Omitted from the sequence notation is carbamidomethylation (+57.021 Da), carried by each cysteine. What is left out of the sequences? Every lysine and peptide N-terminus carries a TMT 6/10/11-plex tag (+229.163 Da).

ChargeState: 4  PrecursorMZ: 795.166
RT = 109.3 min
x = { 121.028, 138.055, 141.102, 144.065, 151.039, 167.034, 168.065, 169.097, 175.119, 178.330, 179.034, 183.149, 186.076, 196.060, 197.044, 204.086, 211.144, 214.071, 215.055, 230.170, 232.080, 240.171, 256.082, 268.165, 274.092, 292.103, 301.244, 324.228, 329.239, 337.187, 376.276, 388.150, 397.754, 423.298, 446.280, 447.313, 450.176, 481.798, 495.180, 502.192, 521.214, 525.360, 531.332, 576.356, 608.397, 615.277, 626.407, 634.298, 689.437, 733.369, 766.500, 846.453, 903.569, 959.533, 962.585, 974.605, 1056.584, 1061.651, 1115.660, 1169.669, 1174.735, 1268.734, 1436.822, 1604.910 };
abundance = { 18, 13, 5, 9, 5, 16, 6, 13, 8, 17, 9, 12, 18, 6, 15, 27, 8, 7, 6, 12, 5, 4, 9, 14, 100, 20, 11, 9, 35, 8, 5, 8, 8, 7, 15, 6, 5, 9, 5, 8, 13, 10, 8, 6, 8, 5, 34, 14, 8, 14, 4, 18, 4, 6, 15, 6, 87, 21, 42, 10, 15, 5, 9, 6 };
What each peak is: y1 +R = 175.119, y3 +CD = 450.176, y4 +A = 521.214, y5 +I = 634.298, y6 +V = 733.369, y7 +L = 846.453, y8 +I = 959.533, y9 +P = 1056.584, y10 +I = 1169.669, y11 +V = 1268.734, y13 +PA = 1436.822, y15 +PA = 1604.910, b1 +V = 329.239, b3 +PV = 525.360, b4 +T = 626.407, b8 = 962.585, b9 +V = 1061.651, b10 +I = 1174.735, b4-H2O = 608.397, a1 = 301.244, HexNAc fragment oxonium = 138.055, HexNAc fragment oxonium = 144.065, HexNAc-2H2O oxonium = 168.065, HexNAc-H2O oxonium = 186.076, HexNAc oxonium = 204.086, NeuAc-H2O oxonium = 274.092, NeuAc oxonium = 292.103, Y0^2 = 1115.660, int(PA-CO) = 141.102, int(PA) = 169.097, int(IP-CO) = 183.149, int(IP) = 211.144, int(PAV) = 268.165, int(IPI) = 324.228, int(PAPA) = 337.187, int(VIPI) = 423.298, intact tag = 230.170
First choice: VPVT(O-HexNAc1Hex1NeuAc2)PAPAVIPILVIACDR
Posterior probability: 90%
Modifications: O-linked sugar of composition HexNAc1Hex1NeuAc2 on T4 | Chemical formula: C136[13C]4H234N27[15N]O52S | Monoisotopic mass: 3176.6352 Da | Intensity explained: 75% | Taxon: Homo sapiens | Precursor neutral mass: 3176.635 Da

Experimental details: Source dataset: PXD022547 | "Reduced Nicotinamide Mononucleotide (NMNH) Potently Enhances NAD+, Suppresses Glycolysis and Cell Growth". Sampled organism(s): Homo sapiens. Sample details: material: cultured cells. Proteins were digested with trypsin. Instrument and fragmentation method: Orbitrap Fusion Lumos, HCD.